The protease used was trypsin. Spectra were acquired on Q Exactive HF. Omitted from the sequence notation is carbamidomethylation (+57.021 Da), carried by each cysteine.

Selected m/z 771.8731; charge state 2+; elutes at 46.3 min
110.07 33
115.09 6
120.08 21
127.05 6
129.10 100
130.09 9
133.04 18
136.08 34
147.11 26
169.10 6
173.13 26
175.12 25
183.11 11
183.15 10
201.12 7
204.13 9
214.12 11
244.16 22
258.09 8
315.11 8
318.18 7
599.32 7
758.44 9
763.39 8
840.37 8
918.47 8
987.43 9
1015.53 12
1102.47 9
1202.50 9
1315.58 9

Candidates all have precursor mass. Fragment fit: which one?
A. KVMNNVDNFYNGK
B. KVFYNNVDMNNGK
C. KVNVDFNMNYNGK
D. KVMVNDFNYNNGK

(C)

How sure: high, 99%
Peak identities:
F immonium 120.08
y(1)-H2O 129.10
y(1)-NH3 130.09
Y immonium 136.08
y(1) 147.11
y(2) 204.13
y(3) 318.18
y(7) 840.37
y(8) 987.43
y(9) 1102.47
y(11) 1315.58